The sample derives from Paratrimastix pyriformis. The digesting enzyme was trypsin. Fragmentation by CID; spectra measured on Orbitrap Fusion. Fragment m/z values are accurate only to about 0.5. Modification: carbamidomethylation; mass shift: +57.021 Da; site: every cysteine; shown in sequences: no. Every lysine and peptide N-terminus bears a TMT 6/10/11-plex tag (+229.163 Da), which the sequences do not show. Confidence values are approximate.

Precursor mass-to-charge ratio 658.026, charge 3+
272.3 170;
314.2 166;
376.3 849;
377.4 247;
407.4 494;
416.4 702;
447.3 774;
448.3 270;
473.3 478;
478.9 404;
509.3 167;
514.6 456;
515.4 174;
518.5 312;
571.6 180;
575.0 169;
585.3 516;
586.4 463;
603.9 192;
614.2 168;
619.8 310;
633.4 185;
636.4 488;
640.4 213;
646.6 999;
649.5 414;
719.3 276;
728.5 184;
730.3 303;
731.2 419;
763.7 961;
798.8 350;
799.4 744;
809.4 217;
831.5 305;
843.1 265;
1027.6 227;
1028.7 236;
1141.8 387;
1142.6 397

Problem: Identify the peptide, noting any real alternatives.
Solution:
#1 FGFVEFANPTDAAK (near certain, 99%)

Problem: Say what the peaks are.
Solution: 376.3 is y1, 447.3 is y2, 518.5 is y3, 633.4 is y4, 831.5 is y6, 473.3 is y7(2+), 809.4 is b5, 1027.6 is b7, 514.6 is b7(2+), 1141.8 is b8, 571.6 is b8(2+), 619.8 is b9(2+), 763.7 is b12(2+), 416.4 is y6(2+) or b2-H2O, 798.8 is y13(2+) or b13(2+), 448.3 is y2 iso1

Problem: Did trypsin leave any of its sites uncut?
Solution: No missed sites.

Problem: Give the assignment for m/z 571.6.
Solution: m/z: 571.6 | Ion: b8(2+) | Description: the first 8 residues (FGFVEFAN), charge 2+

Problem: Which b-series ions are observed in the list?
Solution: b5, b7, b8, b9 and b12.

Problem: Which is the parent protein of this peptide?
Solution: Polyadenylate-binding protein (PAPYR_1702, A0ABQ8US90), residues 171 to 184.